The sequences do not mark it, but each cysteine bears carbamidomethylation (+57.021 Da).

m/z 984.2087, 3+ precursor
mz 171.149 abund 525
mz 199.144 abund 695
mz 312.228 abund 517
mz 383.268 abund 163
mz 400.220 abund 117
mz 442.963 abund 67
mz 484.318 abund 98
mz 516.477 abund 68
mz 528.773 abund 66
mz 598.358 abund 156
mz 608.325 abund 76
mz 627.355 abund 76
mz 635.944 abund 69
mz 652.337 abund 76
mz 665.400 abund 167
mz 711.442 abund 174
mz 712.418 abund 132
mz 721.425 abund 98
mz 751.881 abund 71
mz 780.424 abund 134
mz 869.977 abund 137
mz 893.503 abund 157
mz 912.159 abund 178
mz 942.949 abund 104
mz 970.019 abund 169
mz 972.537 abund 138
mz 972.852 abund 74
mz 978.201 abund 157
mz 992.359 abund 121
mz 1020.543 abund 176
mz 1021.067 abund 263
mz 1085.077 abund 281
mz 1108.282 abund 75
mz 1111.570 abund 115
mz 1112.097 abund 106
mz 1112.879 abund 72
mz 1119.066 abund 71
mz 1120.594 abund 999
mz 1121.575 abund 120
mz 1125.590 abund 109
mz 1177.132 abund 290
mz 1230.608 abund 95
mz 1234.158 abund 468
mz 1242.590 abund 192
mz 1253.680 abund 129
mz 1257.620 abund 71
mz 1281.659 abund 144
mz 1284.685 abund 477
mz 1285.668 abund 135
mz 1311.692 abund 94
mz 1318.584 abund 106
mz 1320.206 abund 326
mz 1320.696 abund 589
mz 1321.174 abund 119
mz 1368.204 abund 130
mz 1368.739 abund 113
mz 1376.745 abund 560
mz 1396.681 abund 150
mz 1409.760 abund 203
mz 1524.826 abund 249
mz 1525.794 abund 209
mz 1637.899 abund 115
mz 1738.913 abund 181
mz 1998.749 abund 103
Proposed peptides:
1. VVLATNIAETSITIDGVNFVIDSGFVKQ (strong)
Formula: C133H216N32O43; Precursor error: +11.6 ppm; Intensity explained: 68%; Bonds covered: 13 of 27; Protein: Pre-mRNA-splicing factor ATP-dependent RNA helicase-like protein cdc28 (cdc28, Q10752); Location: 689-716; Species: Schizosaccharomyces pombe; Order taken from the database: S11-I12, I14-D15, G16-V17, N18-Q28
Assignments: 171.149 is a2+, 199.144 is b2+, 312.228 is b3+, 383.268 is b4+, 400.220 is internal LATN, 484.318 is b5+, 598.358 is b6+, 711.442 is b7+, 869.977 is y16++, 893.503 is b9-H2O+, 970.019 is y18++, 978.201 is precursor-H2O+++, 1020.543 is y19++, 1085.077 is y20++, 1111.570 is y21-H2O++, 1120.594 is y21++, 1177.132 is y22++, 1234.158 is y23++, 1253.680 is y11+, 1284.685 is y24++, 1311.692 is y25-NH3++, 1320.206 is y25++, 1320.696 is y25++ iso1, 1368.204 is y26-NH3++, 1376.745 is y26++, 1409.760 is y13+, 1524.826 is b15-NH3+, 1637.899 is y15+, 1738.913 is y16+

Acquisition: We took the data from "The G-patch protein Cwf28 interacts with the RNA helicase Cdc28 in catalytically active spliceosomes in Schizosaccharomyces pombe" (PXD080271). Taxonomy: Schizosaccharomyces pombe. The study asks which proteins associate with the essential fission yeast G-patch protein Cwf28, to place it within the spliceosome. Native Cwf28-containing complexes were isolated by tandem affinity purification from a TAP-tagged strain and identified by LC-MS/MS. Two biological replicates were each measured in technical duplicate, with no control pulldown. The proteins were cleaved with trypsin. Precursors were fragmented using HCD; instrument: LTQ Orbitrap Elite.